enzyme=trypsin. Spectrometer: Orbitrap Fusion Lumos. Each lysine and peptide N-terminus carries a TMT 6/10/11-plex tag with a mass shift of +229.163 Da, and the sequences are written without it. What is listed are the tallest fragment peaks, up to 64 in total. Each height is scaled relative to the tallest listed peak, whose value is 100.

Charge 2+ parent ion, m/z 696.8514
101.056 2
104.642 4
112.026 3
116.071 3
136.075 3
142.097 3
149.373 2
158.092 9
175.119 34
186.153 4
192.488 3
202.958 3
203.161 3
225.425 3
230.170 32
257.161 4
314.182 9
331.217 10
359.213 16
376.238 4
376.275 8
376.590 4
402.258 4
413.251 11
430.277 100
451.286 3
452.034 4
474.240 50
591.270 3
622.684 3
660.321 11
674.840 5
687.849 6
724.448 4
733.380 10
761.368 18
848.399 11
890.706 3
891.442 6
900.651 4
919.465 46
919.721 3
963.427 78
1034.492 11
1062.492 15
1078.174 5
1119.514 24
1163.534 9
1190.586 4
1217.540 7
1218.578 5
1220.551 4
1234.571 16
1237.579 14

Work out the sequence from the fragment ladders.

For precursor m/z 696.8514 and charge 2+: neutral mass 1391.688 Da.

y series, read from the C-terminus, starting from water plus a proton (19.018):
y1 175.119: +156.101 = R
y? 430.277: +255.158 = a gap consistent with R + V
y? 733.380: +303.103 = residues left unassigned
y? 919.465: +186.085 = W
y? 1034.492: +115.027 = D
Taking the last y ion from MH+ leaves 358.20 = E with the terminal +229.16

Stepping through the b ions from the N-terminus, beginning from a proton (1.007):
b1 359.213: +358.206 = E with the terminal +229.16
b2 474.240: +115.027 = D
b3 660.321: +186.081 = W
b4 761.368: +101.047 = T
b5 848.399: +87.031 = S
b6 963.427: +115.028 = D
b7 1062.492: +99.065 = V
b8 1119.514: +57.022 = G
b9 1218.578: +99.064 = V
Going from the last b ion to the whole peptide (MH+ minus water): 156.11 = R

Sequence matched: EDWTSDVGVR (theoretical mass 1391.688 Da).

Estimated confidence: very high, 99%
Peak labels: 175.12 -> y1, 430.28 -> y4, 733.38 -> y7, 919.47 -> y8, 1034.49 -> y9, 359.21 -> b1, 474.24 -> b2, 660.32 -> b3, 761.37 -> b4, 848.40 -> b5, 963.43 -> b6, 1062.49 -> b7, 1119.51 -> b8, 1218.58 -> b9, 158.09 -> y1-NH3, 257.16 -> y2-NH3, 314.18 -> y3-NH3, 413.25 -> y4-NH3, 331.22 -> a1, 1190.59 -> a9, 687.85 -> parent-H2O^2, 230.17 -> whole tag